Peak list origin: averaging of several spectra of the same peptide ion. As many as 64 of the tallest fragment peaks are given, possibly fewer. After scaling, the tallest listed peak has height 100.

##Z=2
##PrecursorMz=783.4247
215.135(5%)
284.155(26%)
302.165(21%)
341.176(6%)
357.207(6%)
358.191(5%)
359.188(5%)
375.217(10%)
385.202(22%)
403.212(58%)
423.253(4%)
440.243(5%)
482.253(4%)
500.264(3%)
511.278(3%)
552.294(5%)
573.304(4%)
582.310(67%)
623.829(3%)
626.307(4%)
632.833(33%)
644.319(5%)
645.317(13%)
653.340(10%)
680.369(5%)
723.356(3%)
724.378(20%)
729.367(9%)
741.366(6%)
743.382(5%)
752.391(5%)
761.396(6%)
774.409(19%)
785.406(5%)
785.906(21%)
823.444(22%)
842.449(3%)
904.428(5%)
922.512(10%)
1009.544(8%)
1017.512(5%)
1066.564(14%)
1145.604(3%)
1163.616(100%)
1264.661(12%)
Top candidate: TSLTPGSVVATEYLK [very high, 99%]
Mods: none | Formula: C70H116N16O24 | Calculated monoisotopic mass: 1564.8348 Da | Matched intensity: 86% | Cleavages seen: 10 of 14
Interpreted peaks:
y11: 1163.62
y11^2: 582.31
b4: 403.21
y12^2: 632.83
b3-H2O: 284.16
b4-H2O: 385.20
y7: 823.44
b3: 302.17
y6: 724.38
prec-H2O^2: 774.41
y10: 1066.56
y12: 1264.66
y5: 653.34
a4: 375.22
y8: 922.51
y9: 1009.54
int(SVVA): 357.21
int(PGSV): 341.18
b8: 743.38
b7: 644.32
int(PGSVV): 440.24
int(LT): 215.14
y13-H2O^2: 680.37
y4: 552.29
b5-H2O: 482.25
y11-H2O^2: 573.30
y3: 423.25
b7-H2O: 626.31
b5: 500.26
y11-H2O: 1145.60
int(PGSVVA): 511.28
y12-H2O^2: 623.83
b9: 842.45

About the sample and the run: The biological source of the sample is Zea mays. Fragmentation method: CID.